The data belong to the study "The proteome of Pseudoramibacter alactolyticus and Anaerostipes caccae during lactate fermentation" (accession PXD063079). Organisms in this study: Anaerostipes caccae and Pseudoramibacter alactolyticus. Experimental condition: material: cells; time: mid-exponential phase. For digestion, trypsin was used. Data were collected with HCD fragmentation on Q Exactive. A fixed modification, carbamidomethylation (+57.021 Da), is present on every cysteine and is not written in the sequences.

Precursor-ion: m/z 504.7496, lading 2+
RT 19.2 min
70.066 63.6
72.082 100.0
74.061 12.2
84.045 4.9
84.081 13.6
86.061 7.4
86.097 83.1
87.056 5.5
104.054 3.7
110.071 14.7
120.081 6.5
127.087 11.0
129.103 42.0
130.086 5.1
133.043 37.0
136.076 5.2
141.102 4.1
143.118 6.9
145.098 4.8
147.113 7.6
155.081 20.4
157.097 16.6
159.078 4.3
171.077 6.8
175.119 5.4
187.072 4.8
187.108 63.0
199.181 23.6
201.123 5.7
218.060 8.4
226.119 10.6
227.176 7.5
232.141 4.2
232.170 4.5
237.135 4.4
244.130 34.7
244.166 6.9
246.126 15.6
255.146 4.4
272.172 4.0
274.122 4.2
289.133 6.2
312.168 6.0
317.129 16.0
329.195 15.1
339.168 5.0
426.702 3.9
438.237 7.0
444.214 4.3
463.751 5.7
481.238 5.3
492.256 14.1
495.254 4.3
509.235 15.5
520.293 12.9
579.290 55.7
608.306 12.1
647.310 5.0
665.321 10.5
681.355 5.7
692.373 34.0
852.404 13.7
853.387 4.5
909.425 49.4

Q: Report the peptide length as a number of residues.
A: Residue count: 9.

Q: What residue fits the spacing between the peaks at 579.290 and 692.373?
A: The gap is 113.083, which matches leucine or isoleucine (L/I), residue mass 113.084.

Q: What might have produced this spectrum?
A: VGCLSYGPR
Certainty: secure, 99%

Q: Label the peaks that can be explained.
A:
  175.119 y1
  272.172 y2
  329.195 y3
  492.256 y4
  579.290 y5
  692.373 y6
  852.404 y7
  426.702 y7^2
  909.425 y8
  157.097 b2
  317.129 b3
  255.146 y2-17
  312.168 y3-17
  129.103 a2
  289.133 a3
  127.087 int GP-28
  155.081 int GP
  201.123 int LS
  218.060 int GC
  246.126 int CL-28
  274.122 int CL
  70.066 imm P
  72.082 imm V
  86.097 imm L/I
  133.043 imm C(cam)
  136.076 imm Y